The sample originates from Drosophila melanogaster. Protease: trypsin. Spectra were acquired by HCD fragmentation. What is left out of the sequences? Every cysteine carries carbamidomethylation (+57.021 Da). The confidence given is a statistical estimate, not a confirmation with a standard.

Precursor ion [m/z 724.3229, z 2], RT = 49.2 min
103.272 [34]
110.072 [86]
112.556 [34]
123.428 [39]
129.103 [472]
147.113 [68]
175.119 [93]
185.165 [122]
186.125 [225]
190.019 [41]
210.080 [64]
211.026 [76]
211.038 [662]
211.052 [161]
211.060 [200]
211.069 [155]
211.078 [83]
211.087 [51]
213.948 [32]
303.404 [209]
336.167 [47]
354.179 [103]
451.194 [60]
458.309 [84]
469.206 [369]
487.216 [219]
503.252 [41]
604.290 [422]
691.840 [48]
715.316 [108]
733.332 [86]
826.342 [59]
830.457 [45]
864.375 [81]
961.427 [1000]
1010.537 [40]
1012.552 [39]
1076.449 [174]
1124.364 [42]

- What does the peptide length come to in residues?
  Its length is 13 residues.

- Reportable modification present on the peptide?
  Nope.

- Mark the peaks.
  175.119 = y1 +R, 604.290 = y5, 733.332 = y6 +E, 864.375 = y7 +M, 961.427 = y8 +P, 1076.449 = y9 +D, 487.216 = b5, 715.316 = b7 +PM, 354.179 = b4-H2O, 469.206 = b5-H2O, 826.342 = b8-H2O, 186.125 = int GK

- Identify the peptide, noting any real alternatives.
  1. EGGKDPMEPTCAR (99%)

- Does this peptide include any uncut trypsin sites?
  Cleavage was missed after K4, for a total of 1.

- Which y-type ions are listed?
  y1, y5, y6, y7, y8 and y9.

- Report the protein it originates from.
  Cellular repressor of E1A-stimulated genes CREG (CREG, O76804), residues 127 to 139.

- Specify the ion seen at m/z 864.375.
  m/z 864.375 corresponds to y7, i.e. the last 7 residues (MEPTCAR), charge 1+.